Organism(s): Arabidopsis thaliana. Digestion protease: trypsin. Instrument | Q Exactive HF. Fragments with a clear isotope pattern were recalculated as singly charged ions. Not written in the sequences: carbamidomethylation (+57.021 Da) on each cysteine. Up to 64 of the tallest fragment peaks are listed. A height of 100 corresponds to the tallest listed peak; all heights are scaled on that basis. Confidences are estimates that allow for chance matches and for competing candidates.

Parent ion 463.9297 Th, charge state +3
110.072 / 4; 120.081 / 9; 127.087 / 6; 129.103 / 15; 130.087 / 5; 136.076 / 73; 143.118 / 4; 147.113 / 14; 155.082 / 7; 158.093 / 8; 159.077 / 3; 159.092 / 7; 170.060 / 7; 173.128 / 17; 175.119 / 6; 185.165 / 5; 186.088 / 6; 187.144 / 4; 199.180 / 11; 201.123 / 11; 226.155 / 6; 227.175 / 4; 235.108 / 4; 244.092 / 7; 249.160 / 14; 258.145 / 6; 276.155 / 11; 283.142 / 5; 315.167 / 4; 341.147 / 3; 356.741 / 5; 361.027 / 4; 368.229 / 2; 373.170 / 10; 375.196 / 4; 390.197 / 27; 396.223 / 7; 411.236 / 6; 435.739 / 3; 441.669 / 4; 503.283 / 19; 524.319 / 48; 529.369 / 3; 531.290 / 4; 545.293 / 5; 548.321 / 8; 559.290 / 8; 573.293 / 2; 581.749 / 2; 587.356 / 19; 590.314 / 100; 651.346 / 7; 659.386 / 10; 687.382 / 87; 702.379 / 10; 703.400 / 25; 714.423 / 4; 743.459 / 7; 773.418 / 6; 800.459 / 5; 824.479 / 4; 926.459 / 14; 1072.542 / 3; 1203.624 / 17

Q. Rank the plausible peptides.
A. KPQGLYISLNEK (confidence 99%)

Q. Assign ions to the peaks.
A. y5 (590.31); b6 (687.38); imm(Y) (136.08); b5 (524.32); y3 (390.20); y6 (703.40); y4 (503.28); int. IS-CO (173.13); y1-H2O (129.10); y1 (147.11); y2 (276.16); int. IS (201.12); a6 (659.39); y3-NH3 (373.17); int. QG-CO (158.09); int. PQGLY (559.29); int. PQGL (396.22); int. NE (244.09); b4 (411.24); y2-H2O (258.15); int. QG (186.09); b2 (226.16); b7 (800.46); y1-NH3 (130.09); int. PQG (283.14); int. SLN (315.17); b8-NH3(2+) (435.74); y5-NH3 (573.29)

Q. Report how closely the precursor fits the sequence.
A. The calculated value is m/z 463.9294, and the resulting error is +0.7 ppm.

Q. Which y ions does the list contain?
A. y1, y2, y3, y4, y5 and y6.

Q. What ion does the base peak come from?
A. The peak at m/z 590.314 is assigned to y5, which represents the last 5 residues (SLNEK), charge 1+.